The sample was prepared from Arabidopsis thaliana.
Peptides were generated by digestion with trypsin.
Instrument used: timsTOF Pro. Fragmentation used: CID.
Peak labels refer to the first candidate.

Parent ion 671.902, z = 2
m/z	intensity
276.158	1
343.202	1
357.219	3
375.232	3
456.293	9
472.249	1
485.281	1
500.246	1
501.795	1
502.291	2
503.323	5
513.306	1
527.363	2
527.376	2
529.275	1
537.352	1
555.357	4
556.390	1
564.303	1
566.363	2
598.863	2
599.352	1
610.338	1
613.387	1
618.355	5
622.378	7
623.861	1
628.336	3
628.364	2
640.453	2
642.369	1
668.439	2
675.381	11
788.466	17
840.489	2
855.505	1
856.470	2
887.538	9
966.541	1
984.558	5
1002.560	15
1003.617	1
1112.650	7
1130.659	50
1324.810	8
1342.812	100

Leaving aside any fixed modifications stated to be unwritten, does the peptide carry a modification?
No modifications to list.

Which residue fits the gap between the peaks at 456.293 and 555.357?
Measured gap 99.064 versus residue mass 99.068: a match to valine (V).

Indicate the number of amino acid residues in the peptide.
12 residues.

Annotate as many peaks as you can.
276.158 (y2) | 343.202 (int KDV) | 357.219 (y3-H2O) | 375.232 (y3) | 456.293 (b4) | 472.249 (int DKVE) | 503.323 (y4) | 527.363 (a5) | 537.352 (b5-H2O) | 555.357 (b5) | 598.863 (b11²⁺) | 618.355 (y5) | 622.378 (y11²⁺) | 668.439 (b6) | 675.381 (y6) | 788.466 (y7) | 840.489 (b8) | 887.538 (y8) | 984.558 (y9-H2O) | 1002.560 (y9) | 1112.650 (y10-H2O) | 1130.659 (y10) | 1342.812 (precursor)

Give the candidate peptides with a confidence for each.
{"VIKDVLGDKVEK": "firm"}

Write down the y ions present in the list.
y2, y3, y4, y5, y6, y7, y8, y9, y10 and y11.

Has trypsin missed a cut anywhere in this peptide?
2, namely after K3 and K9.

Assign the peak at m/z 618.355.
You are looking at y5 at m/z 618.355, which corresponds to the last 5 residues (DKVEK), charge 1+.